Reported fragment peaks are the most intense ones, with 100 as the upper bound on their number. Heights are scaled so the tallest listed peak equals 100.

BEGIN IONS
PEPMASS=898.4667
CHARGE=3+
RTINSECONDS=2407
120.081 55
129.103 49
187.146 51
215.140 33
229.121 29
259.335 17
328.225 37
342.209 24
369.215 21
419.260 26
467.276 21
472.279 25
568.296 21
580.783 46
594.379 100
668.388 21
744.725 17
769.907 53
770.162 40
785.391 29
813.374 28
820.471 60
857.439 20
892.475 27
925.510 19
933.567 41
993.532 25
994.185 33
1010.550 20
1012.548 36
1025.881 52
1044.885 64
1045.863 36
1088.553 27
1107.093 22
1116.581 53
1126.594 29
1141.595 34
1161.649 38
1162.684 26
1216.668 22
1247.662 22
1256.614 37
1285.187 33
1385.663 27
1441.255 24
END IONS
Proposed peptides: {"RGPIGIPELIDFEDESLETYGKSK": "90%"}
Molecular formula: C120H189N29O41; Monoisotopic mass: 2692.3596 Da; Mass error: +6.9 ppm; Matched intensity: 38%; Bond coverage: 10 of 23; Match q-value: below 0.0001; From protein: CoB--CoM heterodisulfide reductase iron-sulfur subunit D (DEACI_0461, A0A8S0WE39); Taxon: Acididesulfobacillus acetoxydans; Observed mass: 2692.378 Da; Order taken from the database: R1-I6, P7-E8, I10-D11, L17-Y20, G21-K24
Assignments: 594.379 b6, 820.471 b8, 120.081 immonium F, 129.103 y1-H2O, 933.567 b9, 1161.649 b11, 1256.614 y11, 1012.548 y9, 1141.595 y10, 1385.663 y12, 892.475 p-H2O+++, 419.260 y4, 342.209 LID internal, 467.276 b9++, 925.510 y8

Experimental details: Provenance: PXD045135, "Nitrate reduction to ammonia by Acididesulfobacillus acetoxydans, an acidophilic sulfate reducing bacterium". The sample comes from Acididesulfobacillus acetoxydans. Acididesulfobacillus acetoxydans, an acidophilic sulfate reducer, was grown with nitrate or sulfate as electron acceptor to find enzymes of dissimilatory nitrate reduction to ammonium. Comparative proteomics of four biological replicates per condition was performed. Experimental condition: strain: DSM 29876; material: cells; medium: anoxic basal medium with glycerol and yeast extract; time: mid-exponential phase; treatment: sulfate as electron acceptor (20 mM sulfate). The proteins had been digested by trypsin. The mass spectrometer used was Orbitrap Exploris 480, with HCD as the fragmentation method.